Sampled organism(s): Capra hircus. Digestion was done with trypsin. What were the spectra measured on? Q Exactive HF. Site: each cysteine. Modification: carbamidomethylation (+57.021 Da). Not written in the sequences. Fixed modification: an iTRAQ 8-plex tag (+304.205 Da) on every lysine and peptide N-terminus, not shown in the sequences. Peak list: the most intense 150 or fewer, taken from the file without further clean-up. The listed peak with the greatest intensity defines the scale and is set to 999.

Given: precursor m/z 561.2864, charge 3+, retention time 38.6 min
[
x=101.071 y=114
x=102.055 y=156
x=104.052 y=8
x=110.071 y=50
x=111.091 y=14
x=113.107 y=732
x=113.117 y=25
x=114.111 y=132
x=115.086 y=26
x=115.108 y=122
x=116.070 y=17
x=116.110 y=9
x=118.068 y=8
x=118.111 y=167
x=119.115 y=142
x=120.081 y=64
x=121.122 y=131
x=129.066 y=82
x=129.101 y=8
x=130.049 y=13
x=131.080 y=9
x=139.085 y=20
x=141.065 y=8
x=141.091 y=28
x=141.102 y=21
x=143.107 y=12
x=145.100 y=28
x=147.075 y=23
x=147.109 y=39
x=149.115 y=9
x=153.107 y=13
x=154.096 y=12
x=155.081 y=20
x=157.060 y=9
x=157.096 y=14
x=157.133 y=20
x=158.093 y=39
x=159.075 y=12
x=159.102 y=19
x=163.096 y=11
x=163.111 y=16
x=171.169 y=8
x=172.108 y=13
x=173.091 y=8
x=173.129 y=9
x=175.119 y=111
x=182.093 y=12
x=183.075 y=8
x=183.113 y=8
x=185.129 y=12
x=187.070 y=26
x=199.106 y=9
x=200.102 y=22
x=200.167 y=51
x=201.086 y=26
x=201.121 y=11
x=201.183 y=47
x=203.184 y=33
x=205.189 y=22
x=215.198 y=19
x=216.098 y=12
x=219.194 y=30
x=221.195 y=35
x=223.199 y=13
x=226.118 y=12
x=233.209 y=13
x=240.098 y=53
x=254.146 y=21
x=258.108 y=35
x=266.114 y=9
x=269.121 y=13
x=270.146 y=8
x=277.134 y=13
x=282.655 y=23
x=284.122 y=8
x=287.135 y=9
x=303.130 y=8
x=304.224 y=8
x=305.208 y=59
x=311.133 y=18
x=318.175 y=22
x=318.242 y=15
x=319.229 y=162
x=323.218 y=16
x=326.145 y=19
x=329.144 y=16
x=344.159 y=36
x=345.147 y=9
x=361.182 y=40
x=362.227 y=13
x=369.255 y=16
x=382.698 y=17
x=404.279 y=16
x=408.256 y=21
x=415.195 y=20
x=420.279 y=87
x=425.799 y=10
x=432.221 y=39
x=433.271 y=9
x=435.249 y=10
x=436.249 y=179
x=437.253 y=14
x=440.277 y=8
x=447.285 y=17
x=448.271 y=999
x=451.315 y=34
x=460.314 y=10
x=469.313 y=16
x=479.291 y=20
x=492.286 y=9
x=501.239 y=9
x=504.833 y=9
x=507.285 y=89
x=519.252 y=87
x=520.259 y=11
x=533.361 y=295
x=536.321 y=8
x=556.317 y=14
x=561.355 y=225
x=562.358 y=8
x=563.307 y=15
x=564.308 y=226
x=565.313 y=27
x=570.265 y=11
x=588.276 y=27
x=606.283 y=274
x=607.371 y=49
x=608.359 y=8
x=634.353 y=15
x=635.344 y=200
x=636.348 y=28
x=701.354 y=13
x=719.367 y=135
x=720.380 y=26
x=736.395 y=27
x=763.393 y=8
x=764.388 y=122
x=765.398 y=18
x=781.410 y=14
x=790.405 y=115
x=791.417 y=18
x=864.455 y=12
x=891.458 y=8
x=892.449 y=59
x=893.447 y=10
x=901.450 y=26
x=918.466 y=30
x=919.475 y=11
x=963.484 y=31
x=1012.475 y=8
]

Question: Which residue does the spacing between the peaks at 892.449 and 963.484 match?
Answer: The gap equals 71.035 and corresponds to alanine (A), which has a residue mass of 71.037.

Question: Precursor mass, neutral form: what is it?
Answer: Result 1680.837 Da; calc: (m/z − 1.00728) × 3.

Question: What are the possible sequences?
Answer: MAGAEQALSSAGER
Probability correct: 99%

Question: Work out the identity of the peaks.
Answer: immonium Q (101.071), immonium E (102.055), immonium M (104.052), reporter ion (113.107), reporter ion (113.117), reporter ion (114.111), reporter ion (115.108), reporter ion (116.110), reporter ion (118.111), reporter ion (119.115), reporter ion (121.122), y1-17 (158.093), y1 (175.119), internal-AGA (200.102), internal-SAG (216.098), internal-GAE-18 (240.098), internal-GAE (258.108), y2-17 (287.135), internal-SSAG (303.130), internal-AEQ-18 (311.133), internal-AEQ (329.144), y3-17 (344.159), y3 (361.182), a1 (408.256), y4-17 (415.195), y4 (432.221), b1 (436.249), b1 13C (437.253), a2 (479.291), y5-18 (501.239), b2 (507.285), y5 (519.252), y5 13C (520.259), a3 (536.321), b3 (564.308), b3 13C (565.313), y12^2+ (588.276), y6 (606.283), b4 (635.344), b4 13C (636.348), y7-18 (701.354), y7 (719.367), a5 (736.395), b5 (764.388), b5 13C (765.398), y8 (790.405), a6 (864.455), b6 (892.449), b6 13C (893.447), y9-17 (901.450), y9 (918.466), y9 13C (919.475), b7 (963.484)

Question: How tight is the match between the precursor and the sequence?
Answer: Error in ppm: -2.0 (calculated m/z 561.2875).